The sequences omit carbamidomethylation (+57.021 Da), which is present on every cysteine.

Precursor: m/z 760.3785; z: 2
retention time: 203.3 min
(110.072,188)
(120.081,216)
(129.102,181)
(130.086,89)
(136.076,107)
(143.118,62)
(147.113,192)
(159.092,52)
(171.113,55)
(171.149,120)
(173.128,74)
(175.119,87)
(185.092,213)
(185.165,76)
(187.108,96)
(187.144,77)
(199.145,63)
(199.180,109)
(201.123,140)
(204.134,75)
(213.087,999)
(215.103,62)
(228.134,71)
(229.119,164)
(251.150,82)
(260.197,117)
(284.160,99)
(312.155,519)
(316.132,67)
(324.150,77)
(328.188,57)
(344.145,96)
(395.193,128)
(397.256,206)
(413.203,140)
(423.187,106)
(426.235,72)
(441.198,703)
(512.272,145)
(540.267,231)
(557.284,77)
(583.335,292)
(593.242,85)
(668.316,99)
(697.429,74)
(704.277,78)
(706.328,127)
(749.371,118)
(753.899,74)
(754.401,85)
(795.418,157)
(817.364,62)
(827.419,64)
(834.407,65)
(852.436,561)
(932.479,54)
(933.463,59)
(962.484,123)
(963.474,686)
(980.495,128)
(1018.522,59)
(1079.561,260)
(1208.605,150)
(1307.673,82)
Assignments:
147.113 → y1 +K
260.197 → y2 +L
397.256 → y3 +H
583.335 → y4 +W
795.418 → y6 +PD
852.436 → y7 +G
980.495 → y8 +Q
1079.561 → y9 +V
1208.605 → y10 +E
1307.673 → y11 +V
213.087 → b2 +PD
312.155 → b3 +V
441.198 → b4 +E
540.267 → b5 +V
129.102 → y1-18
130.086 → y1-17
962.484 → y8-18
963.474 → y8-17
423.187 → b4-18
185.092 → a2
284.160 → a3
413.203 → a4
512.272 → a5
187.108 → int(DV-28)
201.123 → int(VE-28)
215.103 → int(DV)
228.134 → int(VQ)
229.119 → int(VE)
251.150 → int(HL)
328.188 → int(VEV)
344.145 → int(DVE)
110.072 → imm H
159.092 → imm W
Possible identities:
#1 PDVEVQGPDWHLK - high, 99%
PTMs: none | Elemental formula: C69H102N18O21 | Cleavages seen: 10 of 12 | From protein: Neuroblast differentiation-associated protein AHNAK (AHNAK, Q09666) | Protein's organism: Homo sapiens | Neutral mass: 1518.742 Da | Order taken from the database: P1-D2, P8-D9

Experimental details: organism=Homo sapiens. Sample details: material: high-grade serous ovarian tumour tissue; clinical group: high-grade serous ovarian cancer. Fragmentation used: HCD.